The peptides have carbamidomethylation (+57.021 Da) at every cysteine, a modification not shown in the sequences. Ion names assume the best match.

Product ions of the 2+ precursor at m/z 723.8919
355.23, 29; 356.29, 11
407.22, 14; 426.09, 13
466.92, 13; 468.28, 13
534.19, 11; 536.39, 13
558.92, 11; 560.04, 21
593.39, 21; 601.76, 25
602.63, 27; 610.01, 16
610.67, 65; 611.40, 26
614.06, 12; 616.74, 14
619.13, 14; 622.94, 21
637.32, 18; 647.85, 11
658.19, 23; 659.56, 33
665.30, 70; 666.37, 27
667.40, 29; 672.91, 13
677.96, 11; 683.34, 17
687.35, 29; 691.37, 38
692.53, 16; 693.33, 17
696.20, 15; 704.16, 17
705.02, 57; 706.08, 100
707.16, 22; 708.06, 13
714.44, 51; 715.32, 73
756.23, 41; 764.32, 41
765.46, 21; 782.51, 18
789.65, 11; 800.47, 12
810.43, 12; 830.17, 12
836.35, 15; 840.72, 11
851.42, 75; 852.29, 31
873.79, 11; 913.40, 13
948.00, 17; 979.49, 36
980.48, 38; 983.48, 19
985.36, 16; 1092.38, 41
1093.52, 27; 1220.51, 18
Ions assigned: 534.19 = y4; 665.30 = y5; 764.32 = y6; 851.42 = y7; 979.49 = y8; 1092.38 = y9; 1220.51 = y10; 610.67 = y10^2; 667.40 = y11^2; 355.23 = b3; 468.28 = b4; 683.34 = b6; 782.51 = b7; 913.40 = b8; 715.32 = p-H2O^2; 852.29 = y7+i; 1093.52 = y9+i
Candidate peptides:
- LLQLQSVMDMIR, 99%
Mods: none
Matched intensity: 37%
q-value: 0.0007
Order not shown by the fragments: D9-R12

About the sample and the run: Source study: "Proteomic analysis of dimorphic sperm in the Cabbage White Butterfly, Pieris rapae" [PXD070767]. organism=Pieris rapae rapae. The sample: health: wild-caught adult male. Proteins were digested with trypsin. Fragment spectra were generated by CID and measured on Orbitrap Fusion Lumos. Fragment tolerance: 0.5 m/z.